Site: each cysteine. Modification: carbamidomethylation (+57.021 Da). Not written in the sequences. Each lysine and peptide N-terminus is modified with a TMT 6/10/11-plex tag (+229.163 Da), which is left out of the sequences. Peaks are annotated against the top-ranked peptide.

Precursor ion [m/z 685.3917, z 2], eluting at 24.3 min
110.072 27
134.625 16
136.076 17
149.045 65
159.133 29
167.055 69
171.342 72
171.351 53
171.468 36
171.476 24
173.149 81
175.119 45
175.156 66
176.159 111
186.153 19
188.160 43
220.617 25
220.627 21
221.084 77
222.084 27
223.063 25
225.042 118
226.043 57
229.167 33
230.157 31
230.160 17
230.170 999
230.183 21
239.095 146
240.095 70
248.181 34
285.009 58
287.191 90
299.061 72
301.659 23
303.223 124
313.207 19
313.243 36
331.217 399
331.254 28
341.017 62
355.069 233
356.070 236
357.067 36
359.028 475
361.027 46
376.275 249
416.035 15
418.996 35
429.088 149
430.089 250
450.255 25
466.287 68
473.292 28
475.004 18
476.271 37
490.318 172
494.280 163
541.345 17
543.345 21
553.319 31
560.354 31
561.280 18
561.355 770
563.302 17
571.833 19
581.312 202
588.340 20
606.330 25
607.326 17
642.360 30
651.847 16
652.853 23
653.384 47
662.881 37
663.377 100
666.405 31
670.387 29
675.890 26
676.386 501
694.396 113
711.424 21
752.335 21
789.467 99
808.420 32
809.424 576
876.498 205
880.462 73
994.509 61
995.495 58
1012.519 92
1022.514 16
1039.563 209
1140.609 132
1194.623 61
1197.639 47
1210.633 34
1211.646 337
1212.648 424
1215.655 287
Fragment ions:
m/z 376.28: y_1 +K
m/z 490.32: y_2 +N
m/z 561.36: y_3 +A
m/z 676.39: y_4 +D
m/z 789.47: y_5 +L
m/z 876.50: y_6 +S
m/z 1039.56: y_7 +Y
m/z 331.22: b_1 +T
m/z 494.28: b_2 +Y
m/z 581.31: b_3 +S
m/z 694.40: b_4 +L
m/z 809.42: b_5 +D
m/z 880.46: b_6 +A
m/z 994.51: b_7 +N
m/z 473.29: y_2-17
m/z 543.35: y_3-18
m/z 476.27: b_2-18
m/z 563.30: b_3-18
m/z 303.22: a_1
m/z 466.29: a_2
m/z 553.32: a_3
m/z 666.41: a_4
m/z 136.08: Imm-Y
m/z 230.17: cleaved tag
First choice: TYSLDANK
Confidence: 99%
PTMs: only the fixed ones; Chemical formula: C55[13C]8H102N12[15N]2O19; Calculated mass: 1368.7655 Da; Precursor mass error: +2.5 ppm; Explained intensity: 49%; Bond coverage: 7 of 7; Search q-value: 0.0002; Observed mass: 1368.769 Da

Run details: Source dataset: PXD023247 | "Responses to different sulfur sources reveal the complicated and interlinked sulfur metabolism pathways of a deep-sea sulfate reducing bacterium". The sample originates from Oceanidesulfovibrio marinus. Recorded for this sample: run type: fraction series; strain: CS1; material: cells. Protein cleavage by trypsin. Instrument: Q Exactive Plus; fragmentation: HCD.